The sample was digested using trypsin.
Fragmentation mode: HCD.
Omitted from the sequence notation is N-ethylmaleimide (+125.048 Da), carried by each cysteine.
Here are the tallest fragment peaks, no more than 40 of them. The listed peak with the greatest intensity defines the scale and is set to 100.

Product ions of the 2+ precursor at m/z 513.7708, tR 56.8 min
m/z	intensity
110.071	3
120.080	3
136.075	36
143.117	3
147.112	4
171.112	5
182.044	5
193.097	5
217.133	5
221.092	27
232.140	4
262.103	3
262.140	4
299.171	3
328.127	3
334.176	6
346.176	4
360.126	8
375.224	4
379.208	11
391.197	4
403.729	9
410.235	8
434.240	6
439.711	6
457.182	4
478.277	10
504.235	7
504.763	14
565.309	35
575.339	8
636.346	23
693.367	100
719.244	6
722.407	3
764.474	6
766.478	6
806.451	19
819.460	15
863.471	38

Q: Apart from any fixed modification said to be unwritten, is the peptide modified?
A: No, there is none to report.

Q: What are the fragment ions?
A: {"imm F": 120.08, "imm Y": 136.08, "GL-CO internal": 143.12, "GL internal": 171.11, "a2": 193.10, "b2": 221.09, "y2": 232.14, "GLGA internal": 299.17, "b3": 334.18, "y3": 379.21, "b4": 391.20, "y8++": 403.73, "y4": 478.28, "precursor-H2O++": 504.76, "y5": 565.31, "y6": 636.35, "y7": 693.37, "y8": 806.45, "y9": 863.47}

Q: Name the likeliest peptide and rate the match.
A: YGLGASVFGR
Conf.: secure

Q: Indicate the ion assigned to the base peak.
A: Identity of m/z 693.367: y7 - the last 7 residues (GASVFGR), charge 1+.

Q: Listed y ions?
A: y2, y3, y4, y5, y6, y7, y8 and y9.

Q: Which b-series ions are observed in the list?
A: b2, b3 and b4.

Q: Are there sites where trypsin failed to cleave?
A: There are none.